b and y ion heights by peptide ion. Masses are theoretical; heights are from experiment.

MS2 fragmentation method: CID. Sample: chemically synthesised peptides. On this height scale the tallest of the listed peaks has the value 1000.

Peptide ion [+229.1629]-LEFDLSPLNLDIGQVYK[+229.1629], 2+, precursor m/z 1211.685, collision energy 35
• 343.254: 10 "b1+"
• 376.276: 130 "y1+"
• 472.297: 120 "b2+"
• 539.339: 180 "y2+"
• 619.365: 90 "b3+"
• 638.407: 110 "y3+"
• 734.392: 880 "b4+"
• 766.466: 150 "y4+"
• 788.451: 10 "y12++"
• 823.488: 380 "y5+"
• 847.476: 360 "b5+"
• 934.508: 770 "b6+"
• 936.572: 750 "y6+"
• 1031.561: 30 "b7+"
• 1051.599: 230 "y7+"
• 1144.645: 150 "b8+"
• 1164.683: 180 "y8+"
• 1258.688: 160 "b9+"
• 1278.725: 150 "y9+"
• 1371.772: 210 "b10+"
• 1391.810: 10 "y10+"
• 1486.799: 660 "b11+"
• 1488.862: 1000 "y11+"
• 1575.894: 340 "y12+"
• 1599.883: 170 "b12+"
• 1656.905: 50 "b13+"
• 1688.978: 530 "y13+"
• 1784.963: 70 "b14+"
• 1804.005: 70 "y14+"
• 1884.032: 100 "b15+"
• 1951.074: 70 "y15+"

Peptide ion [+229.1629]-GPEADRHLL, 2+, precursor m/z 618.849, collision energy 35
• 245.186: 20 "y2+"
• 287.192: 120 "b1+"
• 382.245: 180 "y3+"
• 384.244: 20 "b2+"
• 428.230: 330 "b6++"
• 475.756: 90 "y8++"
• 496.759: 340 "b7++"
• 513.287: 420 "b3+"
• 538.346: 780 "y4+"
• 553.301: 460 "b8++"
• 584.324: 100 "b4+"
• 653.373: 40 "y5+"
• 699.351: 1000 "b5+"
• 724.410: 320 "y6+"
• 853.453: 10 "y7+"
• 855.452: 230 "b6+"
• 950.505: 210 "y8+"
• 992.511: 20 "b7+"

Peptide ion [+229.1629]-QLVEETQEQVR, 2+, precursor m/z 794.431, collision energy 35
• 274.187: 30 "y2+"
• 330.177: 300 "y5++"
• 358.229: 990 "b1+"
• 402.246: 320 "y3+"
• 471.313: 890 "b2+"
• 531.289: 120 "y4+"
• 570.381: 890 "b3+"
• 659.347: 140 "y5+"
• 699.424: 860 "b4+"
• 760.395: 810 "y6+"
• 828.466: 830 "b5+"
• 889.437: 700 "y7+"
• 929.514: 290 "b6+"
• 1018.480: 1000 "y8+"
• 1057.573: 260 "b7+"
• 1117.548: 940 "y9+"
• 1186.615: 530 "b8+"
• 1230.632: 990 "y10+"
• 1314.674: 240 "b9+"
• 1413.742: 270 "b10+"

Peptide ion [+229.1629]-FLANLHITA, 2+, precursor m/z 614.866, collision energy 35
• 441.246: 50 "y4+"
• 463.276: 1000 "b6++"
• 519.819: 710 "b7++"
• 561.360: 170 "b3+"
• 570.342: 350 "b8++"
• 675.403: 60 "b4+"
• 788.487: 300 "b5+"
• 925.546: 60 "b6+"

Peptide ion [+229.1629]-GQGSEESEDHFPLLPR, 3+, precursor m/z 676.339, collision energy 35
• 272.172: 60 "y2+"
• 371.734: 10 "y6++"
• 385.256: 20 "y3+"
• 415.250: 30 "b2+"
• 440.264: 80 "y7++"
• 472.272: 40 "b3+"
• 497.777: 30 "y8++"
• 498.340: 50 "y4+"
• 559.304: 40 "b4+"
• 562.298: 20 "y9++"
• 595.393: 1000 "y5+"
• 605.814: 120 "y10++"
• 643.278: 630 "b10++"
• 688.346: 90 "b5+"
• 716.813: 390 "b11++"
• 734.857: 40 "y12++"
• 742.461: 320 "y6+"
• 765.339: 40 "b12++"
• 778.373: 20 "y13++"
• 806.884: 20 "y14++"
• 817.389: 220 "b6+"
• 821.881: 80 "b13++"
• 870.913: 20 "y15++"
• 878.423: 130 "b14++"
• 879.520: 110 "y7+"
• 904.421: 40 "b7+"
• 926.949: 40 "b15++"
• 994.547: 40 "y8+"
• 1033.464: 90 "b8+"
• 1123.589: 20 "y9+"
• 1148.490: 300 "b9+"
• 1285.549: 10 "b10+"

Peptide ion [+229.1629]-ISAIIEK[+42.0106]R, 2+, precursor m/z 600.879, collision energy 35
• 175.119: 40 "y1+"
• 343.254: 310 "b1+"
• 345.224: 590 "y2+"
• 386.240: 10 "y6++"
• 430.286: 130 "b2+"
• 474.267: 70 "y3+"
• 501.323: 280 "b3+"
• 587.351: 130 "y4+"
• 614.407: 430 "b4+"
• 700.435: 170 "y5+"
• 727.492: 450 "b5+"
• 771.472: 160 "y6+"
• 856.534: 850 "b6+"
• 858.504: 1000 "y7+"
• 1026.640: 160 "b7+"

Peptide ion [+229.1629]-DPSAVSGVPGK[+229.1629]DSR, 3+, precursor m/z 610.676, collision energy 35
• 262.151: 417 "y2+"
• 345.197: 226 "b1+"
• 444.759: 83 "y6++"
• 529.282: 24 "b3+"
• 566.320: 12 "y9++"
• 600.319: 71 "b4+"
• 651.372: 12 "y11++"
• 699.387: 60 "b5+"
• 727.424: 36 "b11++"
• 734.436: 36 "y4+"
• 743.415: 322 "y13++"
• 784.938: 1000 "b12++"
• 791.457: 24 "y5+"
• 828.454: 95 "b13++"
• 843.441: 119 "b7+"
• 888.510: 179 "y6+"
• 942.509: 107 "b8+"
• 1044.600: 12 "y8+"
• 1131.632: 24 "y9+"

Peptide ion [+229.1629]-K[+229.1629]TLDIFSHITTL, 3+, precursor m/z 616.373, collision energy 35
• 233.150: 26 "y2+"
• 334.197: 39 "y3+"
• 401.284: 26 "b3++"
• 447.281: 13 "y4+"
• 458.797: 571 "b4++"
• 515.339: 39 "b5++"
• 580.322: 26 "y10++"
• 584.340: 26 "y5+"
• 587.428: 26 "b1+"
• 588.873: 130 "b6++"
• 632.389: 247 "b7++"
• 671.372: 13 "y6+"
• 700.919: 1000 "b8++"
• 757.461: 597 "b9++"
• 807.985: 91 "b10++"
• 916.587: 52 "b4+"
• 931.525: 26 "y8+"
• 1263.771: 13 "b7+"

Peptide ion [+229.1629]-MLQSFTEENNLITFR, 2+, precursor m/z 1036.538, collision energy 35
• 322.187: 30 "y2+"
• 361.211: 550 "b1+"
• 423.235: 200 "y3+"
• 474.295: 570 "b2+"
• 536.319: 170 "y4+"
• 602.353: 790 "b3+"
• 649.403: 120 "y5+"
• 689.385: 510 "b4+"
• 763.446: 150 "y6+"
• 836.454: 480 "b5+"
• 856.436: 10 "y14++"
• 877.489: 750 "y7+"
• 937.501: 400 "b6+"
• 1006.532: 760 "y8+"
• 1066.544: 480 "b7+"
• 1135.574: 370 "y9+"
• 1195.587: 600 "b8+"
• 1236.622: 690 "y10+"
• 1309.630: 190 "b9+"
• 1383.690: 520 "y11+"
• 1423.672: 220 "b10+"
• 1470.722: 1000 "y12+"
• 1536.757: 290 "b11+"
• 1598.781: 470 "y13+"
• 1649.841: 280 "b12+"
• 1711.865: 540 "y14+"
• 1750.888: 50 "b13+"
• 1897.957: 90 "b14+"

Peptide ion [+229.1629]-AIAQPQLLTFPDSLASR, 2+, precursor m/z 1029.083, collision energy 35
• 301.207: 80 "b1+"
• 414.291: 230 "b2+"
• 446.272: 10 "y4+"
• 485.328: 260 "b3+"
• 533.304: 410 "y5+"
• 613.387: 660 "b4+"
• 648.331: 20 "y6+"
• 710.440: 10 "b5+"
• 722.893: 10 "y13++"
• 745.384: 260 "y7+"
• 838.498: 100 "b6+"
• 892.452: 160 "y8+"
• 951.582: 170 "b7+"
• 993.500: 230 "y9+"
• 1064.667: 160 "b8+"
• 1106.584: 170 "y10+"
• 1165.714: 120 "b9+"
• 1219.668: 80 "y11+"
• 1312.783: 80 "b10+"
• 1347.727: 40 "y12+"
• 1409.835: 10 "b11+"
• 1444.779: 1000 "y13+"
• 1524.862: 160 "b12+"
• 1572.838: 90 "y14+"
• 1643.875: 170 "y15+"
• 1756.959: 70 "y16+"
• 1883.048: 10 "b16+"